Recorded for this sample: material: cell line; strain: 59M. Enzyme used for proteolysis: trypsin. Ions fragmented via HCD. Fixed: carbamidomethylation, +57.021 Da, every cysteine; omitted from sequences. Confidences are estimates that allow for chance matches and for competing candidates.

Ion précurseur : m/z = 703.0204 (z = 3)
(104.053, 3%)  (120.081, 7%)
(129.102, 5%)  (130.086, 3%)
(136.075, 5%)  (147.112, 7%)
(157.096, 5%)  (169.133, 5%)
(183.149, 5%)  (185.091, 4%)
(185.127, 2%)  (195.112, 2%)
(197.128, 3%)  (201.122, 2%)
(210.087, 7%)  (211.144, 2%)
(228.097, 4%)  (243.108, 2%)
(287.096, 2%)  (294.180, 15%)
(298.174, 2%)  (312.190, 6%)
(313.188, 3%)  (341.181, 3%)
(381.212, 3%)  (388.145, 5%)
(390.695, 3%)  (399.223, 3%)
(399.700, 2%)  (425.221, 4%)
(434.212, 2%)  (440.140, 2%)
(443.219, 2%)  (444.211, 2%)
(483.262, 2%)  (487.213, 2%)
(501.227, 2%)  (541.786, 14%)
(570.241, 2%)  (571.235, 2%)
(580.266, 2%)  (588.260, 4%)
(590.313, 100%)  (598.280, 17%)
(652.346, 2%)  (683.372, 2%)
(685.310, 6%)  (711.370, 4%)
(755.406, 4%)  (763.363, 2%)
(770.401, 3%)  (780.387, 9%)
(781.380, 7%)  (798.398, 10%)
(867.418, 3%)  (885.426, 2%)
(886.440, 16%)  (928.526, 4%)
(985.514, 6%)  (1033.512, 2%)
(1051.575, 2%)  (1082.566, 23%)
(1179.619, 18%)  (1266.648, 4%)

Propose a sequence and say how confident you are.
[Carbamyl]-SPITGNDLSPPVSFNLMFK
Estimated confidence: 99%

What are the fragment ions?
| m/z | ion |
|---|---|
| 104.053 | Imm-M |
| 120.081 | Imm-F |
| 129.102 | y1-H2O |
| 130.086 | y1-NH3 |
| 147.112 | y1 |
| 157.096 | int(SP-CO) |
| 169.133 | int(PV-CO) |
| 183.149 | int(PI-CO) |
| 185.091 | int(SP) |
| 195.112 | int(PP) |
| 197.128 | int(PV) |
| 201.122 | int(LS) |
| 210.087 | b2-H2O |
| 211.144 | int(PI) |
| 228.097 | b2 |
| 287.096 | int(GND) |
| 294.180 | y2 |
| 298.174 | int(LSP) |
| 312.190 | int(PIT) |
| 313.188 | a3 |
| 341.181 | b3 |
| 381.212 | int(SPPV) |
| 388.145 | int(TGND) |
| 425.221 | y3 |
| 541.786 | y9^2+ |
| 590.313 | y10^2+ |
| 598.280 | int(PITGND) |
| 652.346 | y5 |
| 886.440 | y7 |
| 985.514 | y8 |
| 1082.566 | y9 |
| 1179.619 | y10 |
| 1266.648 | y11 |

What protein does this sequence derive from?
Glycine--tRNA ligase (GARS1, P41250), residues 265 to 283.

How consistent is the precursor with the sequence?
With a calculated m/z of 703.0225, the error comes to -2.9 ppm.

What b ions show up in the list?
b2 and b3.